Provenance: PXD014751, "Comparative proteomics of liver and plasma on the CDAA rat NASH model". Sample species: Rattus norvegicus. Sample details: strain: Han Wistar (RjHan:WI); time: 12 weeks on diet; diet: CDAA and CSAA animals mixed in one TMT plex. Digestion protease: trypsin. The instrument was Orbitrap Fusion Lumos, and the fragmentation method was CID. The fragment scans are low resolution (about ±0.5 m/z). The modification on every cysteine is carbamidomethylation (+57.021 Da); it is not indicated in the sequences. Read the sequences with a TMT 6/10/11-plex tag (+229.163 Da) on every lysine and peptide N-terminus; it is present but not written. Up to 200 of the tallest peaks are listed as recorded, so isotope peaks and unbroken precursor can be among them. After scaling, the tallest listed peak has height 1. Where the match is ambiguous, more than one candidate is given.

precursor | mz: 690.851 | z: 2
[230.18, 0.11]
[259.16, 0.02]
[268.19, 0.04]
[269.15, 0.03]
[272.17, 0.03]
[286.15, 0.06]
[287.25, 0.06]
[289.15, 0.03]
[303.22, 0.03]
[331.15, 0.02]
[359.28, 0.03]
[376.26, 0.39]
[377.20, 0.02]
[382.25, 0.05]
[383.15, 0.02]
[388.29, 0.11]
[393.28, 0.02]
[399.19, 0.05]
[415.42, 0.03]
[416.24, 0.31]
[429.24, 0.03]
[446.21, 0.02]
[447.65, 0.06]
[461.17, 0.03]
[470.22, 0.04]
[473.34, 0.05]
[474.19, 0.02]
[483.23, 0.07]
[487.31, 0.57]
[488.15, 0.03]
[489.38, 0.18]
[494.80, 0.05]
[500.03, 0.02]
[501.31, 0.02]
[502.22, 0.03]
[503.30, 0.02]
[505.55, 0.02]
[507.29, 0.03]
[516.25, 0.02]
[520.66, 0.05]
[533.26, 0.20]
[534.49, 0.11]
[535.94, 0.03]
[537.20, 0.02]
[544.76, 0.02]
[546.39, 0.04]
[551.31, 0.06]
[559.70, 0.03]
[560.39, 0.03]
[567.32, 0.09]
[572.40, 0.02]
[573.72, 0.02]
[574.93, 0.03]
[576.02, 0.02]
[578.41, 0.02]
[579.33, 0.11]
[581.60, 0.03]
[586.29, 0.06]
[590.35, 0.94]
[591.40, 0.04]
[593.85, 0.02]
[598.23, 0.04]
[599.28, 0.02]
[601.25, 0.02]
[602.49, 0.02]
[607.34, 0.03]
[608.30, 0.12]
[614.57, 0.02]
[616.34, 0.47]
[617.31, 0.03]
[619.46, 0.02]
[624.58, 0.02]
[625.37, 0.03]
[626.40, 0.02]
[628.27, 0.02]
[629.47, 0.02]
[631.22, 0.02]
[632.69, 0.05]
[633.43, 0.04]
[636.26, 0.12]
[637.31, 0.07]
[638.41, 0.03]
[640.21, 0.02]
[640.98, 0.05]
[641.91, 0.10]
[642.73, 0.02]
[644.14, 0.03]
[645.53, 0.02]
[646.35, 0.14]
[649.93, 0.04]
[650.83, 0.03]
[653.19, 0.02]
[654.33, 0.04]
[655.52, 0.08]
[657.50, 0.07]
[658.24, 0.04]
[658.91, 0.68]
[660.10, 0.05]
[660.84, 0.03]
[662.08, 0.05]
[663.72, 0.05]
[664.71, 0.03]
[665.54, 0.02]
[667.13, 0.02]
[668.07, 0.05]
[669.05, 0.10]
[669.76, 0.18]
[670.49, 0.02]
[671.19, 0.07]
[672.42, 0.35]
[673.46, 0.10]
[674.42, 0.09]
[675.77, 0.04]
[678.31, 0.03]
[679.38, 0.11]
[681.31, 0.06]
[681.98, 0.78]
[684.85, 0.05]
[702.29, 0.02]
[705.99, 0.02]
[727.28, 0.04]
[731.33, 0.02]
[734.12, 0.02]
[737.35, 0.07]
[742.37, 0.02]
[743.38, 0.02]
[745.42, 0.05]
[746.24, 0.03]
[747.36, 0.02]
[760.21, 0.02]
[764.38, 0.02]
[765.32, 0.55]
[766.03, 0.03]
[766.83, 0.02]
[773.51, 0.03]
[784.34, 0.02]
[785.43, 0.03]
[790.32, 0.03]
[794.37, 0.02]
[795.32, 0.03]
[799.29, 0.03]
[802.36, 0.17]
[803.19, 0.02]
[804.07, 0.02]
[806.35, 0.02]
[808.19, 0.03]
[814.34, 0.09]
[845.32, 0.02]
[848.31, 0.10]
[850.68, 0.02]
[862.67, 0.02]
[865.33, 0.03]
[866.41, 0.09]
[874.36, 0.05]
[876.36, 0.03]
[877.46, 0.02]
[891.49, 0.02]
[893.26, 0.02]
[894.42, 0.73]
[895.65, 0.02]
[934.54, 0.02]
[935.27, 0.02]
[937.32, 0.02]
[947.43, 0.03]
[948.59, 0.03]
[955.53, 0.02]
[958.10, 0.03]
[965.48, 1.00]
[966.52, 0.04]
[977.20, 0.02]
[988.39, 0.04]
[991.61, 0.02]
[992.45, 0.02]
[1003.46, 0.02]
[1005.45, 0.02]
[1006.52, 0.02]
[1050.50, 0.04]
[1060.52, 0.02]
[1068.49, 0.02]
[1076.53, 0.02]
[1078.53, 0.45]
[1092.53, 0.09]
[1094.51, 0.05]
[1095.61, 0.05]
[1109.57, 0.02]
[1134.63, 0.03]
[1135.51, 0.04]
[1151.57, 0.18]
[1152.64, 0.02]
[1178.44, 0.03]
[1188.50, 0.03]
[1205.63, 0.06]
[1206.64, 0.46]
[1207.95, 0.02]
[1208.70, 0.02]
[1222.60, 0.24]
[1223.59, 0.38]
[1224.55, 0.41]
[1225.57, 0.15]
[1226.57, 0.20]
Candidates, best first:
- GEYGEEALQR (secure, 99%)
Modifications: only the fixed ones | Explained intensity: 40% | Bond coverage: 8 of 9 | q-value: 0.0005 | Observed mass: 1379.687 Da | Cleavage: one end was not made by the enzyme
Labelled peaks:
m/z 303.22: y2
m/z 487.31: y4
m/z 616.34: y5
m/z 745.42: y6
m/z 802.36: y7
m/z 965.48: y8
m/z 1094.51: y9
m/z 287.25: b1
m/z 579.33: b3
m/z 636.26: b4
m/z 765.32: b5
m/z 894.42: b6
m/z 1078.53: b8
m/z 1206.64: b9
m/z 286.15: y2-NH3
m/z 785.43: y7-NH3
m/z 1076.53: y9-H2O
m/z 876.36: b6-H2O
m/z 1060.52: b8-H2O
m/z 259.16: a1
m/z 388.29: a2
m/z 551.31: a3
m/z 608.30: a4
m/z 866.41: a6
m/z 416.24: y3 or b2
m/z 681.98: p-H2O(2+)
m/z 488.15: y4 iso1
m/z 617.31: y5 iso1
m/z 746.24: y6 iso1
m/z 803.19: y7 iso1
m/z 966.52: y8 iso1